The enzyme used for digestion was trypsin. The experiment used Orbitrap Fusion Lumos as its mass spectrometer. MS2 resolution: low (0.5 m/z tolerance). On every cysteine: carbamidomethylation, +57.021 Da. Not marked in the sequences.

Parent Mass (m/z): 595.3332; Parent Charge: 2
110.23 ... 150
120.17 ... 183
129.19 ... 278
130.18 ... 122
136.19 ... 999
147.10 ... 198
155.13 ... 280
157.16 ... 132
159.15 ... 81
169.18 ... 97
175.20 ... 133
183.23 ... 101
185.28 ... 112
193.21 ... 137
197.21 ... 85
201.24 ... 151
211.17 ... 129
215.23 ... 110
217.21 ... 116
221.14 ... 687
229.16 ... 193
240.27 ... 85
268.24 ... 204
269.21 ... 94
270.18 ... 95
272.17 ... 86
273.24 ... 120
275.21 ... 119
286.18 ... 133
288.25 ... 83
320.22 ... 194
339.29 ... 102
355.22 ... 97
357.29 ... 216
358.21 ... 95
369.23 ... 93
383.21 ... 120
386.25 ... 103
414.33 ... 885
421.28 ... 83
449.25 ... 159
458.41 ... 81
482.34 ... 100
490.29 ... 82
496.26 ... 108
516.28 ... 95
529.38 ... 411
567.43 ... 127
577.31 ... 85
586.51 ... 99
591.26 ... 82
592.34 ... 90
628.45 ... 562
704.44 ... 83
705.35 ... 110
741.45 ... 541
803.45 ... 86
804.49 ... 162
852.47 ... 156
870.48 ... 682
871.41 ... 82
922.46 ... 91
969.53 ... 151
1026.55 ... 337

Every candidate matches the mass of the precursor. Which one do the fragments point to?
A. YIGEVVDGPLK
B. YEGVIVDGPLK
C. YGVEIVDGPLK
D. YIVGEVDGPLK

The answer is C. b and y ion matches: 6 for A, 8 for B, 12 for C and 6 for D.

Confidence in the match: probable
Labelled peaks:
y1	147.10
y3	357.29
y4	414.33
y5	529.38
y6	628.45
y7	741.45
y8	870.48
y9	969.53
y10	1026.55
b2	221.14
b3	320.22
b4	449.25
y1-H2O	129.19
y3-H2O	339.29
a2	193.21
a4	421.28
parent-H2O++	586.51
y8 isotope	871.41